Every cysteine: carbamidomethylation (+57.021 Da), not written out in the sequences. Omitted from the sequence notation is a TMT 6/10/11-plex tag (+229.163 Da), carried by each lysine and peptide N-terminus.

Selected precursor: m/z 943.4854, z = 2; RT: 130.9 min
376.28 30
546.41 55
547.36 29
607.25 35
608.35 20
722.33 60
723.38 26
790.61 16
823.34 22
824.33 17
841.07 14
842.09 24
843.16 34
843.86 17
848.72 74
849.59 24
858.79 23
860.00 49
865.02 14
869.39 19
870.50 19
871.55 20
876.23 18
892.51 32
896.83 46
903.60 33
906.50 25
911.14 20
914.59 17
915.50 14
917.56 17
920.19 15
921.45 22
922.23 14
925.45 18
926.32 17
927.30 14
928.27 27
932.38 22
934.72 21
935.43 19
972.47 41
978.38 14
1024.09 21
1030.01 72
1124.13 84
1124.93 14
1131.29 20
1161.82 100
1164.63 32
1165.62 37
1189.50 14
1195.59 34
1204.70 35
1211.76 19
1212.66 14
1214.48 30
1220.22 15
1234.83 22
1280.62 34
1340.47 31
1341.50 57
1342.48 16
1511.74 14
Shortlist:
1) DFDDFNLEDAVK, 70%
Neutral mass: 1884.956 Da
Fragment matches:
376.28	y(1)
546.41	y(3)
607.25	b(3)
722.33	b(4)
723.38	b(4) M+1
869.39	b(5)
903.60	y(6)
934.72	parent-H2O 2+
1164.63	y(8)
1340.47	b(9)

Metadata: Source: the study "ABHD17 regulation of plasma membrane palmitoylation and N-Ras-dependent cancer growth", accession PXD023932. Taxonomy: Homo sapiens. The sample: strain: OCI-AML3; material: cells. The protein sample was treated with trypsin for digestion. These are CID spectra. MS2 resolution: low (0.5 m/z tolerance).